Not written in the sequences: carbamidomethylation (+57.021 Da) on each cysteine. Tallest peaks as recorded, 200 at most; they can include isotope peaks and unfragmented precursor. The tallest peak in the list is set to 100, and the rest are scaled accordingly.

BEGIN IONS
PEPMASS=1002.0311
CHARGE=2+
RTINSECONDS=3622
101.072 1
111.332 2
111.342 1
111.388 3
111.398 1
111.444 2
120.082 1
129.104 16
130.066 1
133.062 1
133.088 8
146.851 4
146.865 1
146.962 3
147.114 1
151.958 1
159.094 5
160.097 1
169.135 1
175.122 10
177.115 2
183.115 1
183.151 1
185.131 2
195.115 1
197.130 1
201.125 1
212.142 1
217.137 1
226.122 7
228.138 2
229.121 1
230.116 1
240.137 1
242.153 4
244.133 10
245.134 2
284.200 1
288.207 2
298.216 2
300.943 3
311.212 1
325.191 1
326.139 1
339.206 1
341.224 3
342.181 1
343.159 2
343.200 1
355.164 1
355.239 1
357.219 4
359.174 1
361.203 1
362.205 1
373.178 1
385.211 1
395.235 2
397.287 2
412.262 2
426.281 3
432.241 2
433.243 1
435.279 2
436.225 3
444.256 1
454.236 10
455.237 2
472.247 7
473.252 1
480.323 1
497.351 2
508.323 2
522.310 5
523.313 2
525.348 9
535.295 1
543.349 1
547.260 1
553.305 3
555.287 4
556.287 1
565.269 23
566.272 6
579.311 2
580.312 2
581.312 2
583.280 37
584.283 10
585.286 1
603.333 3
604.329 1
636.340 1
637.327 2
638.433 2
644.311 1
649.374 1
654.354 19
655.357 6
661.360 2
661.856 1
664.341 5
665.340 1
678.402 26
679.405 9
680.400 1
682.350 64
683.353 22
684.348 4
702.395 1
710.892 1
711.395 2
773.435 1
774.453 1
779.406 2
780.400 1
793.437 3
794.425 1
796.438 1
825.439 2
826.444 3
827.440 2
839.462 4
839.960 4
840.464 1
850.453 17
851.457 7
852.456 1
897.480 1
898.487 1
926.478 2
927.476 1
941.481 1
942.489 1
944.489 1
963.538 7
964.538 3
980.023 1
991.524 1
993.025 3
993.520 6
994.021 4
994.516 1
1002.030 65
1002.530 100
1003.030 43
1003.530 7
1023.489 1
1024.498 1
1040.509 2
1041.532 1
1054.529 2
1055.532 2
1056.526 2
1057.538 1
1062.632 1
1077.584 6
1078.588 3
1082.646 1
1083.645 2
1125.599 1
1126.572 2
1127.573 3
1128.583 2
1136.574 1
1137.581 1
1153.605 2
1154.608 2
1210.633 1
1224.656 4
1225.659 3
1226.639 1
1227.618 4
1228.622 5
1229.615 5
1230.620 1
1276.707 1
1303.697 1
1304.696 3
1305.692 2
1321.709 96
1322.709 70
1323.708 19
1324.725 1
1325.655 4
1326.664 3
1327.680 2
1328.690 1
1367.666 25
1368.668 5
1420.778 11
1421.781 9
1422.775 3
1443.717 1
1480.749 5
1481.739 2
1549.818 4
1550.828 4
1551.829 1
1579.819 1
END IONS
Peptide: [-17.0265]-QVDKEVPFNIGDGVSFIR [almost certain]
Modifications: cyclisation to pyroglutamate on the N-terminus | Monoisotopic mass: 2002.0160 Da | Explained intensity: 77% | Bonds covered: 14 of 17 | Source protein: DUF2187 domain-containing protein (BTBSAS_100007, A0A1D2KIE5) | Location: 15-32 | Taxon: Brochothrix thermosphacta
Matched peaks: prec++ isotope 1002.53, y12 1321.71, y12 isotope 1322.71, prec++ 1002.03, b6 682.35, prec++ 2nd isotope 1003.03, b5 583.28, y6 678.40, b5-H2O 565.27, b6 isotope 683.35, a6 654.35, y12 2nd isotope 1323.71, y8 850.45, y13 1420.78, b5 isotope 584.28, internal DK 244.13, b4 454.24, y1 175.12, y6 isotope 679.41, y13 isotope 1421.78, y8 isotope 851.46, prec++ 3rd isotope 1003.53, y9 963.54, internal VDKE 472.25, a6 isotope 655.36, b5-H2O isotope 566.27, y10 1077.58, prec-NH3++ 993.52, y4 522.31, b6-H2O 664.34, internal KEV 357.22, b12 1325.66, y14 1549.82, y14 isotope 1550.83, y11 1224.66, prec-NH3++ isotope 994.02, y15++ isotope 839.96, a5 555.29, y15++ 839.46, b12 isotope 1326.66, y9 isotope 964.54, prec-H2O++ 993.03, y10 isotope 1078.59, y13 2nd isotope 1422.78, b4-H2O 436.23, y7 793.44, y11 isotope 1225.66, b10 1153.61, y12++ 661.36, b8 926.48, internal DK isotope 245.13, b7 779.41, b4 isotope 455.24, y2 288.21, b10 isotope 1154.61, internal NI 228.14, y3 435.28, y13++ isotope 711.40, y4 isotope 523.31, y8 2nd isotope 852.46, b10-NH3 1136.57, internal VDK 343.20, y15++ 2nd isotope 840.46, internal PFN 359.17, prec-NH3++ 2nd isotope 994.52, y12++ isotope 661.86, y13++ 710.89, internal DKE-H2O 355.16, internal EV 229.12, b6-H2O isotope 665.34, internal VDKE isotope 473.25, internal DKE 373.18, internal PFNIGD 644.31, y12-H2O 1303.70, internal VP-CO 169.14, immonium F 120.08, internal KEV-H2O 339.21, immonium Q 101.07, b8 isotope 927.48, b3 326.14, b10-NH3 isotope 1137.58, b9-NH3 1023.49, internal EV-CO 201.13, a5 isotope 556.29, b11 1210.63, b5 2nd isotope 585.29, internal VP 197.13, b9-NH3 isotope 1024.50, a2 183.12, y14 2nd isotope 1551.83

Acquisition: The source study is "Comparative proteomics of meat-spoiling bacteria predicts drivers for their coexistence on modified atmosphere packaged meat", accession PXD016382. The sample: material: bacterial cells; medium: meat simulation medium; time: exponential growth phase. Proteins were cut into peptides with trypsin. How were the spectra acquired? On Q Exactive HF-X, using HCD.